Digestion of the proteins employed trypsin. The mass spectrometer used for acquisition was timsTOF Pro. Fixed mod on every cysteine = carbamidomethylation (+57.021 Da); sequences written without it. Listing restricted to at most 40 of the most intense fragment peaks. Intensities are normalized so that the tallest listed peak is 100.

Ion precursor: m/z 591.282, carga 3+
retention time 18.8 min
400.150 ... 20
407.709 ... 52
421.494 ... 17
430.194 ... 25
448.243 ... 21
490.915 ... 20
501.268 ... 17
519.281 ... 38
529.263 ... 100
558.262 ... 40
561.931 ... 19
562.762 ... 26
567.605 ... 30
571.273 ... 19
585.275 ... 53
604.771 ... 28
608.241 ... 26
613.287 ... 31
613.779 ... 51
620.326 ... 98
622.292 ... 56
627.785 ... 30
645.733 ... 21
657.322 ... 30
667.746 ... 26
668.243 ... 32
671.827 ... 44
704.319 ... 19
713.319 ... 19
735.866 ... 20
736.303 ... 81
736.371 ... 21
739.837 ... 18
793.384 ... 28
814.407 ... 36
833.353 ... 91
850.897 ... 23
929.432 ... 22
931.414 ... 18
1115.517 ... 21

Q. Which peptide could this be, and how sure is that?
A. ADDKVQWDGHTATAEK, 99%

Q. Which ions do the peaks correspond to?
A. b5 (529.263) | y6 (620.326) | y11++ (622.292) | precursor-H2O+++ (585.275) | y8++ (407.709) | y11-NH3++ (613.779) | y12++ (671.827) | y10++ (558.262) | y5 (519.281) | y8 (814.407) | y11-H2O++ (613.287) | b6 (657.322) | y15+++ (567.605) | y14++ (793.384) | b4 (430.194) | y15++ (850.897) | y9 (929.432) | y13++ 13C (736.371) | y4 (448.243) | y10 (1115.517) | y13+++ (490.915) | y13++ (735.866) | b13-H2O++ (704.319) | b13++ (713.319) | b14-H2O++ (739.837) | y5-H2O (501.268)